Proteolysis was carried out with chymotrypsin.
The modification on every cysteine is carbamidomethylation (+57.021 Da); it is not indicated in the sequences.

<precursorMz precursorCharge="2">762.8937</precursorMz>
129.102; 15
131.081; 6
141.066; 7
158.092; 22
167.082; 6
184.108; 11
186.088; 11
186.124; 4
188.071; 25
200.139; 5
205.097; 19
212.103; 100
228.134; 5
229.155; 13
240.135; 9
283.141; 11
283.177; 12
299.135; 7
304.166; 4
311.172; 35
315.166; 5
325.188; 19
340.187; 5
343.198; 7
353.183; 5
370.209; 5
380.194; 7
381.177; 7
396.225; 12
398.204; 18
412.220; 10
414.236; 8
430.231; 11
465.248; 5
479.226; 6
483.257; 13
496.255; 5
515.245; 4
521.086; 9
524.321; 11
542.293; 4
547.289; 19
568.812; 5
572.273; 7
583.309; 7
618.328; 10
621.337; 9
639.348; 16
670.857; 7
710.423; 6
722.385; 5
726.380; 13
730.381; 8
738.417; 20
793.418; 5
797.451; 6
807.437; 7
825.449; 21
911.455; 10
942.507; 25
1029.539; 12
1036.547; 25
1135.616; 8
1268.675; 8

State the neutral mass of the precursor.
The m/z less the proton mass (1.00728), all multiplied by 2, is 1523.773 Da.

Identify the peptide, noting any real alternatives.
NAPNVSPNLAKDVW (99%)

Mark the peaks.
a2 158.09; b2 186.09; y1 205.10; b3 283.14; y2 304.17; b5-NH3 479.23; b5 496.26; y4 547.29; y5 618.33; y8 942.51; y9 1029.54